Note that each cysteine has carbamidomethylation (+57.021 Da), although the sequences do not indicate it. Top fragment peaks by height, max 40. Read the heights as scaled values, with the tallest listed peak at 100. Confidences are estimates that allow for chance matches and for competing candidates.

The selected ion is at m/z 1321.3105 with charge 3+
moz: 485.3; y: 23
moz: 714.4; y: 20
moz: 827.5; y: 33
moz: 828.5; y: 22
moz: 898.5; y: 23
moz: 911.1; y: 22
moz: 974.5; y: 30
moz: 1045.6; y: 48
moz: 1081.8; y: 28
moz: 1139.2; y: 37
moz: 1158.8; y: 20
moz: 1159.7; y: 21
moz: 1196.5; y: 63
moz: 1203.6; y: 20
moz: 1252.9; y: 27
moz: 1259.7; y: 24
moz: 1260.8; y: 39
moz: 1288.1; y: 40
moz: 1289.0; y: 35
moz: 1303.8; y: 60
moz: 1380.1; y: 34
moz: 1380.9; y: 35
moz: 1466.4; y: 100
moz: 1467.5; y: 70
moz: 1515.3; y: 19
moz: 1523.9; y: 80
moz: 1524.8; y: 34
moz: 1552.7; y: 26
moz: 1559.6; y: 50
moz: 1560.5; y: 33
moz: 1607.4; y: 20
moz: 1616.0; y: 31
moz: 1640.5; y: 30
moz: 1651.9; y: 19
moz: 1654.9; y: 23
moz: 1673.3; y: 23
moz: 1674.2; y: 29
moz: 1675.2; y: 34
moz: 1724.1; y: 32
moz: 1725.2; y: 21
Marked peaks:
y7	827.5
y8	974.5
y9	1045.6
y10	1158.8
y11	1259.7
y21 2+	1139.2
y22 2+	1196.5
y23 2+	1252.9
y24 2+	1288.1
y26 2+	1380.1
y28 2+	1466.4
y29 2+	1523.9
y30 2+	1559.6
y31 2+	1616.0
y32 2+	1673.3
y33 2+	1724.1
b12	1203.6
b7-H2O	714.4
b9-H2O	898.5
y7 isotope	828.5
Plausible peptides:
* IATETTDLADGDLAALNNSFGFGGHN[Deamidated]VTLAFTNQHATR [0.45]
* IATETTDLADGDLAALNN[Deamidated]SFGFGGHNVTLAFTNQHATR [0.25]
* IATETTDLADGDLAALN[Deamidated]NSFGFGGHNVTLAFTNQHATR [0.05]
Positional isomers that this scan does not fully resolve.

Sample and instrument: Species of origin: Cutibacterium granulosum DSM 20700. Enzyme used for proteolysis: trypsin. Measured on Orbitrap Fusion Lumos (CID). Fragment masses are of low resolution, good to about 0.5 m/z.